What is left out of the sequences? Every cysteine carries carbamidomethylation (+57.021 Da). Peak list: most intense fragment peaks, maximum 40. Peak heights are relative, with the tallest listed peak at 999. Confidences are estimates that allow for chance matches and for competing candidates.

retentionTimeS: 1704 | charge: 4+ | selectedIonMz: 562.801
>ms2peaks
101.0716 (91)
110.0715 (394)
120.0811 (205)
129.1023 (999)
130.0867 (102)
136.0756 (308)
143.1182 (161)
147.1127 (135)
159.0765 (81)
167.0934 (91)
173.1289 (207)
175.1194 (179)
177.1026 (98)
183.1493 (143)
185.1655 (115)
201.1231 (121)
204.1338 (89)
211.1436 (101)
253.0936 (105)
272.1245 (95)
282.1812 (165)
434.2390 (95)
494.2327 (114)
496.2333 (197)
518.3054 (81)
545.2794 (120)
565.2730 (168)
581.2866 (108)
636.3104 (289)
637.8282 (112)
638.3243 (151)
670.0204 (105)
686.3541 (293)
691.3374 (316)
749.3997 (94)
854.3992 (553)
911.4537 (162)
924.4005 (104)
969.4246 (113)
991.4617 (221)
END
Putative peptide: AAVHDAALKPLAVHYEQATSR
Certainty: confident
PTMs: none; Monoisotopic mass: 2247.1760 Da; Backbone bonds with an ion: 12 of 20; Source protein: Carbonic anhydrase (CA2, F6YS25); Order not fixed by the main ion series: A1-D5, A12-V13, E16-Q17, A18-S20
Labelled peaks: Imm-Q = 101.0716; Imm-H = 110.0715; Imm-Y = 136.0756; y1 = 175.1194; int PL-CO = 183.1493; int PL = 211.1436; int HD = 253.0936; int PLA = 282.1812; y4 = 434.2390; b5 = 494.2327; y8++ = 496.2333; int PLAVH = 518.3054; b6 = 565.2730; y10++ = 581.2866; b7 = 636.3104; y11++ = 637.8282; y11++ isotope = 638.3243; y12++ = 686.3541; y6 = 691.3374; b8 = 749.3997; y7 = 854.3992; y8 = 991.4617

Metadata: Sample organism: Equus caballus. Conditions of this sample: material: embryo (conceptus). The sample was digested using trypsin. Recorded with HCD fragmentation (instrument: Q Exactive HF).